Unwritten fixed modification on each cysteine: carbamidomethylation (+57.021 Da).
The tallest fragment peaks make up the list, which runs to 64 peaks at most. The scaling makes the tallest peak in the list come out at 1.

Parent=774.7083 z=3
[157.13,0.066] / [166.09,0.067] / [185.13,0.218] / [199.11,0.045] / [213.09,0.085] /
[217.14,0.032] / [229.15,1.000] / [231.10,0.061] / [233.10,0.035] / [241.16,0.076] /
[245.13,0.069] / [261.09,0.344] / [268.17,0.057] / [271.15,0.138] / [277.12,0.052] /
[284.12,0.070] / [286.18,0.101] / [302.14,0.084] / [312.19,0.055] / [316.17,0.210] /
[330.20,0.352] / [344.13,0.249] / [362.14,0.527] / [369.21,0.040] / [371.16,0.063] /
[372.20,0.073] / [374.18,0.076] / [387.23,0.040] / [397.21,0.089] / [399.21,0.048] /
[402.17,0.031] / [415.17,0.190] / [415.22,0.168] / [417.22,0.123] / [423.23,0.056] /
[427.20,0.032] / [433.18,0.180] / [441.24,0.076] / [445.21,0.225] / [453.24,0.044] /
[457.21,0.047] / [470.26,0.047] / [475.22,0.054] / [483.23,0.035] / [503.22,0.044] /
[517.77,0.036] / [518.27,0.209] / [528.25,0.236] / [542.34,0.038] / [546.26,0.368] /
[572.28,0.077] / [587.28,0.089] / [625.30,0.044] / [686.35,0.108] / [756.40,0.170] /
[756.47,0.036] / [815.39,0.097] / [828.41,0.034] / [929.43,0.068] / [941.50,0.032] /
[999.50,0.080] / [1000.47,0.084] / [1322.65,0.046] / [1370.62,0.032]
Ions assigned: 166.09 -> y1, 277.12 -> y2-H2O, 587.28 -> b7, 686.35 -> b8, 815.39 -> b9, 929.43 -> b10, 1000.47 -> b11, 1322.65 -> y12, 1370.62 -> b15
Sequence: KEGGSGAVENAPSADIKTDLSEF
Est. probability: 90%
Calculated mass: 2321.1023 Da; Backbone bonds with an ion: 7 of 22; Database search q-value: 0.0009; Source protein: Probable electron transfer flavoprotein subunit alpha, mitochondrial (F27D4.1, Q93615); Protein positions: 178-200; Species: Caenorhabditis elegans; Measured neutral mass: 2321.103 Da; Cleavage: one end was not made by the enzyme; Residues the ladder does not order: K1-A7, P12-D15, I16-E22

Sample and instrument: Taxonomy: Caenorhabditis elegans. Sample details: strain: syp-4::ha(ie29); gfp::cosa-1(meIs8); genotype: HA-tagged SYP-4, GFP-tagged COSA-1; material: meiotic nuclei from germline; time: young adult (48 hours after L1); medium: peptone-enriched nematode growth medium with E. coli OP50; treatment: bait: anti-HA antibody (SYP-4::HA); extract: anti-HA immunoprecipitation, in-gel digestion. The peptides result from digestion with chymotrypsin.